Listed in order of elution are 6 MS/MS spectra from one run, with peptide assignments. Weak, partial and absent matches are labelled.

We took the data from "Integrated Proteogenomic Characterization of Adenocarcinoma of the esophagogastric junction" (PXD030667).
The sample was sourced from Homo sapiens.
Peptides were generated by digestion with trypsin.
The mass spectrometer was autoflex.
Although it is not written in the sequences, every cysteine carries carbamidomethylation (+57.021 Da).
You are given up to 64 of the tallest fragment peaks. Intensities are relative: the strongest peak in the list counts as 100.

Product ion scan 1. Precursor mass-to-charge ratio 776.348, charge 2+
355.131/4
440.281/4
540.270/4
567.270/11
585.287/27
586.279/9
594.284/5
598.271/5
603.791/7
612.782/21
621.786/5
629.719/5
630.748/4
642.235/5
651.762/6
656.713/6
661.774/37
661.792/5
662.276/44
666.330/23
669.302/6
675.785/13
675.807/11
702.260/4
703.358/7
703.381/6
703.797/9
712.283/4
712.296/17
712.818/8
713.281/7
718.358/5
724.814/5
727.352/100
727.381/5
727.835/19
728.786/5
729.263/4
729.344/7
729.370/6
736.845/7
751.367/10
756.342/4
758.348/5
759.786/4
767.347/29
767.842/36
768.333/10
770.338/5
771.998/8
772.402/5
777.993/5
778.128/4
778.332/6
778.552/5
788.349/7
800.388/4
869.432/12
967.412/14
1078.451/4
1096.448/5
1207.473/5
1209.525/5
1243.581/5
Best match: KTPEEPS(+79.97)PKDSEK
Reliability: 0.75
Interpreted peaks:
355.131/4 [n/a]
440.281/4 [n/a]
540.270/4 [n/a]
567.270/11 [b5-H2O+]
585.287/27 [b5+]
586.279/9 [n/a]
594.284/5 [n/a]
598.271/5 [n/a]
603.791/7 [n/a]
612.782/21 [y11-H3PO4++]
621.786/5 [n/a]
629.719/5 [n/a]
630.748/4 [n/a]
642.235/5 [n/a]
651.762/6 [n/a]
656.713/6 [n/a]
661.774/37 [y11++]
661.792/5 [n/a]
662.276/44 [y11++ M+1]
666.330/23 [n/a]
669.302/6 [n/a]
675.785/13 [n/a]
675.807/11 [n/a]
702.260/4 [n/a]
703.358/7 [y6+]
703.381/6 [n/a]
703.797/9 [y12-NH3++]
712.283/4 [n/a]
712.296/17 [y12++]
712.818/8 [n/a]
713.281/7 [n/a]
718.358/5 [n/a]
724.814/5 [n/a]
727.352/100 [prec-H3PO4++]
727.381/5 [n/a]
727.835/19 [n/a]
728.786/5 [n/a]
729.263/4 [n/a]
729.344/7 [n/a]
729.370/6 [n/a]
736.845/7 [n/a]
751.367/10 [b7-H3PO4+]
756.342/4 [n/a]
758.348/5 [n/a]
759.786/4 [n/a]
767.347/29 [prec-H2O++]
767.842/36 [prec-NH3++]
768.333/10 [n/a]
770.338/5 [n/a]
771.998/8 [n/a]
772.402/5 [n/a]
777.993/5 [n/a]
778.128/4 [n/a]
778.332/6 [n/a]
778.552/5 [n/a]
788.349/7 [n/a]
800.388/4 [n/a]
869.432/12 [y8-H3PO4+]
967.412/14 [y8+]
1078.451/4 [y9-H2O+]
1096.448/5 [y9+]
1207.473/5 [y10-H2O+]
1209.525/5 [n/a]
1243.581/5 [n/a]

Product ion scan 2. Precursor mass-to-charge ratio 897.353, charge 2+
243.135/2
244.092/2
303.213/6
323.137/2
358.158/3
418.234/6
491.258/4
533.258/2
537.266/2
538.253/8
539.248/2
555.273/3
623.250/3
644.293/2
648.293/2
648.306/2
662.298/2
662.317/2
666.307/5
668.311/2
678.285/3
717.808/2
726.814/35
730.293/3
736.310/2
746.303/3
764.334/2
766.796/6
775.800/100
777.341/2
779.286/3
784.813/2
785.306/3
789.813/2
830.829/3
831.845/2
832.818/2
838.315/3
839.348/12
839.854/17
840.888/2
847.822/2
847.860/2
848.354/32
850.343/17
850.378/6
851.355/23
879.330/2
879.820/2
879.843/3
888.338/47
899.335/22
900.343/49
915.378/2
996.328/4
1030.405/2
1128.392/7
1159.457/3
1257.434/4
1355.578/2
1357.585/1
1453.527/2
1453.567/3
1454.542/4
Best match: not identified

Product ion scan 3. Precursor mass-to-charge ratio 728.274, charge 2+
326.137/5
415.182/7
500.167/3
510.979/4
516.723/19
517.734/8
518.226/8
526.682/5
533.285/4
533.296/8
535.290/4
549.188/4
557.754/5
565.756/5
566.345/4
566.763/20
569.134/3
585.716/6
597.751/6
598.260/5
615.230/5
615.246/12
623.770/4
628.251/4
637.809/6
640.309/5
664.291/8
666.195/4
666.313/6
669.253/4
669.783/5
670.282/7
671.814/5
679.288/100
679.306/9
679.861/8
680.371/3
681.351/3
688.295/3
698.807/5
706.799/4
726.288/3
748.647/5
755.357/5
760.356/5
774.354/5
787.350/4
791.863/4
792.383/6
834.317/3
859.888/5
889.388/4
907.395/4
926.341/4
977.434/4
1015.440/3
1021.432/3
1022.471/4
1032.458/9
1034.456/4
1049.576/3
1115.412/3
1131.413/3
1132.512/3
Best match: no peptide assigned

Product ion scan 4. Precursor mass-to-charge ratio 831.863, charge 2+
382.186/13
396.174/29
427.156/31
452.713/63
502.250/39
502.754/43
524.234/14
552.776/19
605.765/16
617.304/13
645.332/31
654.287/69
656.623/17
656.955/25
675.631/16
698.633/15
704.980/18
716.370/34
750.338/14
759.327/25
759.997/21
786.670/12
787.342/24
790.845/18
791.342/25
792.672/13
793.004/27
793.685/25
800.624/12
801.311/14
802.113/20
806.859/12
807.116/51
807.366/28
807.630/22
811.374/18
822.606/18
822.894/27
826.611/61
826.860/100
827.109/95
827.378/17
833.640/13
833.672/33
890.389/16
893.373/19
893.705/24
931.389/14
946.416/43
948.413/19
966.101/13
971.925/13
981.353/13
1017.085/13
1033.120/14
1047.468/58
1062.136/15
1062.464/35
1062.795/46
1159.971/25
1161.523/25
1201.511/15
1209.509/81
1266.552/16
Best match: QMQRDQEPCSVER
Reliability: 0.45
Interpreted peaks:
382.186/13 [n/a]
396.174/29 [n/a]
427.156/31 [n/a]
452.713/63 [n/a]
502.250/39 [n/a]
502.754/43 [n/a]
524.234/14 [n/a]
552.776/19 [n/a]
605.765/16 [n/a]
617.304/13 [n/a]
645.332/31 [n/a]
654.287/69 [n/a]
656.623/17 [n/a]
656.955/25 [n/a]
675.631/16 [n/a]
698.633/15 [n/a]
704.980/18 [n/a]
716.370/34 [n/a]
750.338/14 [n/a]
759.327/25 [y12-NH3++]
759.997/21 [n/a]
786.670/12 [n/a]
787.342/24 [b6+]
790.845/18 [n/a]
791.342/25 [n/a]
792.672/13 [n/a]
793.004/27 [n/a]
793.685/25 [n/a]
800.624/12 [n/a]
801.311/14 [n/a]
802.113/20 [n/a]
806.859/12 [n/a]
807.116/51 [n/a]
807.366/28 [n/a]
807.630/22 [n/a]
811.374/18 [n/a]
822.606/18 [n/a]
822.894/27 [n/a]
826.611/61 [n/a]
826.860/100 [n/a]
827.109/95 [n/a]
827.378/17 [n/a]
833.640/13 [n/a]
833.672/33 [n/a]
890.389/16 [n/a]
893.373/19 [n/a]
893.705/24 [n/a]
931.389/14 [n/a]
946.416/43 [n/a]
948.413/19 [n/a]
966.101/13 [n/a]
971.925/13 [n/a]
981.353/13 [n/a]
1017.085/13 [n/a]
1033.120/14 [n/a]
1047.468/58 [n/a]
1062.136/15 [n/a]
1062.464/35 [n/a]
1062.795/46 [n/a]
1159.971/25 [n/a]
1161.523/25 [n/a]
1201.511/15 [n/a]
1209.509/81 [n/a]
1266.552/16 [n/a]

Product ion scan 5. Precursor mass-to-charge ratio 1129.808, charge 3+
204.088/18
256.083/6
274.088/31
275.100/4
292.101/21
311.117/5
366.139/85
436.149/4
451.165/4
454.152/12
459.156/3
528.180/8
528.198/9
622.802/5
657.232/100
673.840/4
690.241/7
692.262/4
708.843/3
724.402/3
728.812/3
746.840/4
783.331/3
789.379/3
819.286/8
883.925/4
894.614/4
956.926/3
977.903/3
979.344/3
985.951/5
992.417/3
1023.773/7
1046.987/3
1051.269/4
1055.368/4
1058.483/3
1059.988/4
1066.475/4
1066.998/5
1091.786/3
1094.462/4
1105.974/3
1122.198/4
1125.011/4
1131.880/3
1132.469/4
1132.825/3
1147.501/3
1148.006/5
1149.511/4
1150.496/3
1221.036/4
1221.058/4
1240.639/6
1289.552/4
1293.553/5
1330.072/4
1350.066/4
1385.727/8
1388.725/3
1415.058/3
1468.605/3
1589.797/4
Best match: not identified

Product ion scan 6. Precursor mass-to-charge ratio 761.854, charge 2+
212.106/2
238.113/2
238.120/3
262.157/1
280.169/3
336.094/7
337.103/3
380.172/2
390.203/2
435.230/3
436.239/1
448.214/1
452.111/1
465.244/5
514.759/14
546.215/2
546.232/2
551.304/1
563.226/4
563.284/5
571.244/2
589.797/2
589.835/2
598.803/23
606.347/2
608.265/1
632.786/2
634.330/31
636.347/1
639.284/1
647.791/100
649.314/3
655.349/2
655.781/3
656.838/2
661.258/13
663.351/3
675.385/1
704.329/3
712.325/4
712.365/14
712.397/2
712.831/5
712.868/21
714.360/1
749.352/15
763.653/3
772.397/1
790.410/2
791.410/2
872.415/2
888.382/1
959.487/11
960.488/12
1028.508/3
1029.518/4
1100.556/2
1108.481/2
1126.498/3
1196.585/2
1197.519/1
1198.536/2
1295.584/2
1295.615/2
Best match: not identified